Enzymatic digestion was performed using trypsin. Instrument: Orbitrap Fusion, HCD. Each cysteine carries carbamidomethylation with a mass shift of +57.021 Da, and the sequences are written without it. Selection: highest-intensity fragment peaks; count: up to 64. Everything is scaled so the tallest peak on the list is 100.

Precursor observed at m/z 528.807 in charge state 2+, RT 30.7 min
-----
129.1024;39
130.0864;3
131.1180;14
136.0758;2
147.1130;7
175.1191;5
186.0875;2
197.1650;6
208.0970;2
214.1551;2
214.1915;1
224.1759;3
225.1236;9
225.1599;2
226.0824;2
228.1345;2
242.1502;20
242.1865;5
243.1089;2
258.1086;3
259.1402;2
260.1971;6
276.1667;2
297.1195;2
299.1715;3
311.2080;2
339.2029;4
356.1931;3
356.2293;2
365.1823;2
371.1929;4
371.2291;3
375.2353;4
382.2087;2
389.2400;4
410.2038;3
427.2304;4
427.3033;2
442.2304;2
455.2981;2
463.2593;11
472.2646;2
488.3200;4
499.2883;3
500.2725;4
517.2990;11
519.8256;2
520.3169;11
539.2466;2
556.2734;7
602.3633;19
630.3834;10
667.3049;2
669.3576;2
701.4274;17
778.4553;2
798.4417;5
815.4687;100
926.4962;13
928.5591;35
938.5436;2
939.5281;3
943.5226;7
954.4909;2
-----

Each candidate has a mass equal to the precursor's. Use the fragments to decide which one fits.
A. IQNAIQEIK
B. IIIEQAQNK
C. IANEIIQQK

Choice A, IQNAIQEIK. Matches among the b and y ions: 11 for A, 3 for B and 4 for C.

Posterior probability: 99%
Interpreted peaks: 147.1130 is y1, 260.1971 is y2, 389.2400 is y3, 517.2990 is y4, 630.3834 is y5, 815.4687 is y7, 943.5226 is y8, 472.2646 is y8++, 242.1502 is b2, 356.1931 is b3, 427.2304 is b4, 129.1024 is y1-H2O, 130.0864 is y1-NH3, 371.2291 is y3-H2O, 499.2883 is y4-H2O, 500.2725 is y4-NH3, 798.4417 is y7-NH3, 926.4962 is y8-NH3, 463.2593 is y8-H2O++, 225.1236 is b2-NH3, 410.2038 is b4-NH3, 214.1551 is a2, 186.0875 is NA internal, 243.1089 is QN internal, 258.1086 is QE internal, 299.1715 is NAI internal, 371.1929 is IQE internal, 442.2304 is AIQE internal
Another precursor seems to contribute: KLNVNLVTR (2+, m/z 528.83): 175.1191 is y1, 242.1865 is b2, 276.1667 is y2, 356.2293 is b3, 375.2353 is y3, 455.2981 is b4, 488.3200 is y4, 602.3633 is y5, 701.4274 is y6, 928.5591 is y8